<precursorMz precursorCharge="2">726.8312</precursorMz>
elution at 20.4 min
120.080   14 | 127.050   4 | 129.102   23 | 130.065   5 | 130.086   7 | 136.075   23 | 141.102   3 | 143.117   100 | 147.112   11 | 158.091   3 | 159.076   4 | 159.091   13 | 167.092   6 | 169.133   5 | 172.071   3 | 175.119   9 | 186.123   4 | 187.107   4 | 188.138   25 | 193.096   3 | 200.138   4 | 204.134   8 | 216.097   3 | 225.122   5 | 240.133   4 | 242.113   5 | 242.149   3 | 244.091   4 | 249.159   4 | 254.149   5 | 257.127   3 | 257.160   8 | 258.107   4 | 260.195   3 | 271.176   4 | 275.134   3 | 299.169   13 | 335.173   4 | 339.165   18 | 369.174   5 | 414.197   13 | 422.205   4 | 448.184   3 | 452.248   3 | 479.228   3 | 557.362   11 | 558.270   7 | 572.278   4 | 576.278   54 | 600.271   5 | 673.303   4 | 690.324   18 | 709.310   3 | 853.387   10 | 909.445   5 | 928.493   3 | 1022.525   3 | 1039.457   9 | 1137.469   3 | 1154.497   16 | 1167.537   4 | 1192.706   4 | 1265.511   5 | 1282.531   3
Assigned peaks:
- y1-H2O, 129.102
- y1-NH3, 130.086
- imm(Y), 136.075
- a1, 143.117
- y1, 147.112
- imm(W), 159.091
- y2-H2O, 186.123
- y2-NH3, 187.107
- y2, 204.134
- QD-CO internal, 216.097
- PGS internal, 242.113
- QD internal, 244.091
- a2, 271.176
- b2, 299.169
- y3, 335.173
- b3, 414.197
- y4, 422.205
- y5, 479.228
- y6-H2O, 558.270
- a4, 572.278
- y6, 576.278
- b4, 600.271
- y7-NH3, 673.303
- y7, 690.324
- y8, 853.387
- y9, 1039.457
- y10-NH3, 1137.469
- y10, 1154.497
- y11-NH3, 1265.511
- y11, 1282.531
Top hit: [Carbamidomethyl]-LQDWYNPGSMGK
Posterior probability: 90%
Modified residues: carbamidomethylation on the N-terminus; Chemical formula: C64H93N17O20S; Matched intensity: 67%; Precursor neutral mass: 1451.648 Da

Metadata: Taxon: Arabidopsis thaliana. The study looks for proteins that interact with QQS during Arabidopsis pollen development. Anther proteins from wild type and from plants overexpressing tagged QQS (35S:QQS-Flag or 35S:QQS-GFP) at flower stages 12-15 were immunoprecipitated with anti-Flag or GFP-Trap beads and analysed by mass spectrometry. Sample conditions: material: anthers; time: flower stage 12-15; extract: immunoprecipitate. Protein cleavage by trypsin. How were the spectra acquired? On LTQ, using HCD.